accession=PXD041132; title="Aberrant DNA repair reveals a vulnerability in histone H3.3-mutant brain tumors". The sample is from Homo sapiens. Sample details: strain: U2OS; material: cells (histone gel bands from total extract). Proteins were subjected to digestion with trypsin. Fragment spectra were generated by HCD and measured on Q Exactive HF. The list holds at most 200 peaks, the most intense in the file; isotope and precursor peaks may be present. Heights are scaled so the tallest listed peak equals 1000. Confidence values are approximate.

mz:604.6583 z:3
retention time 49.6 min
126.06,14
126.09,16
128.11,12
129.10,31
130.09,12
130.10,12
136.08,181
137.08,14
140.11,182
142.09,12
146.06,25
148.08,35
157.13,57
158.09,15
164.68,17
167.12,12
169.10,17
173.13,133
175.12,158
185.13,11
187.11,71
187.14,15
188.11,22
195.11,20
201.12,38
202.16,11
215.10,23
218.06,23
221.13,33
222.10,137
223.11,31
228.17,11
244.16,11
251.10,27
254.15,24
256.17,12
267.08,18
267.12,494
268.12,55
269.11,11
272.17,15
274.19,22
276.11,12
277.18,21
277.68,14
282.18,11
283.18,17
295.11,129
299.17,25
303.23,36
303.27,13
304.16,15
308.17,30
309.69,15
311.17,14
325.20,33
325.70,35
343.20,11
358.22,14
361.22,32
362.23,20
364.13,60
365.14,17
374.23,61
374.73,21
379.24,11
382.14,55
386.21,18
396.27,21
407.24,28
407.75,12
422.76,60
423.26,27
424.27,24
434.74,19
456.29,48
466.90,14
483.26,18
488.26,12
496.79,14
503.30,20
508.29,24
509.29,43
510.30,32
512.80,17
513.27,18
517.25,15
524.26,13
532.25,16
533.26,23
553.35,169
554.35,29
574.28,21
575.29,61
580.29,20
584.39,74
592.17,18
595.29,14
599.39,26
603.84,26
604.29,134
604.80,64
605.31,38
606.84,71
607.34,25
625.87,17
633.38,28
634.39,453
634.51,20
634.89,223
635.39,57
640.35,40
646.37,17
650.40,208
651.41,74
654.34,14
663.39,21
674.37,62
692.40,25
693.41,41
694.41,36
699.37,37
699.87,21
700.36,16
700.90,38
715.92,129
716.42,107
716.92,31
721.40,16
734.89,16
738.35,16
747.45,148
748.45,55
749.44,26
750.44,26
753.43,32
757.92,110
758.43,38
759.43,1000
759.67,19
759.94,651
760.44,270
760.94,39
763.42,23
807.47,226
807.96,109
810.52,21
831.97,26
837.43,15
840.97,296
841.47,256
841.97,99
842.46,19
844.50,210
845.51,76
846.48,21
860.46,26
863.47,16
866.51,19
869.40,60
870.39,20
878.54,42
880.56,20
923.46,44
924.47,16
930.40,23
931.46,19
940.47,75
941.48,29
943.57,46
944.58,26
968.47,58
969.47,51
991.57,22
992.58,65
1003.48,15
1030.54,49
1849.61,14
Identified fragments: 175.12 y1 +R, 456.29 y4 +PIA, 553.35 y5 +P, 277.18 y5²⁺, 650.40 y6 +P, 325.70 y6²⁺, 747.45 y7 +P, 374.23 y7²⁺, 844.50 y8 +P, 422.76 y8²⁺, 943.57 y9 +V, 634.39 y12²⁺ +PAR, 715.92 y13²⁺ +Y, 759.43 y14²⁺ +S, 840.97 y15²⁺ +Y, 295.11 b2 +MY, 382.14 b3 +S, 869.40 b7, 968.47 b8 +V, 533.26 b9²⁺ +P, 158.09 y1-NH3, 633.38 y6-NH3, 625.87 y12-NH3²⁺, 831.97 y15-H2O²⁺, 364.13 b3-H2O, 524.26 b9-H2O²⁺, 267.12 a2, 940.47 a8, 157.13 IA-CO internal, 167.12 PP-CO internal, 169.10 PA internal, 185.13 IA internal, 195.11 PP internal, 223.11 YS-CO internal, 251.10 YS internal, 282.18 PIA internal, 325.20 PAR internal, 424.27 PARV internal, 488.26 YPAR internal, 136.08 imm(Y), 137.08 imm(Y) isotope, 268.12 a2 isotope, 277.68 y5²⁺ isotope, 365.14 b3-H2O isotope, 374.73 y7²⁺ isotope, 423.26 y8²⁺ isotope, 554.35 y5 isotope, 634.89 y12²⁺ isotope, 635.39 y12²⁺ 2nd isotope, 651.41 y6 isotope, 716.42 y13²⁺ isotope, 716.92 y13²⁺ 2nd isotope, 748.45 y7 isotope, 759.94 y14²⁺ isotope, 760.44 y14²⁺ 2nd isotope, 760.94 y14²⁺ 3rd isotope, 841.47 y15²⁺ isotope, 841.97 y15²⁺ 2nd isotope, 845.51 y8 isotope, 941.48 a8 isotope, 944.58 y9 isotope, 969.47 b8 isotope
Peptide matches:
* MYSYPARVPPPPPIAR - confident, 99%
Modified residues: none | Monoisotopic mass: 1810.9552 Da | Precursor error: -1.2 ppm | Cleavages seen: 11 of 15 | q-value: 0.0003 | From protein: Heterogeneous nuclear ribonucleoproteins C1/C2 (HNRNPC, P07910) | Precursor neutral mass: 1810.953 Da | Stretches of unproven order: P5-R7, P13-A15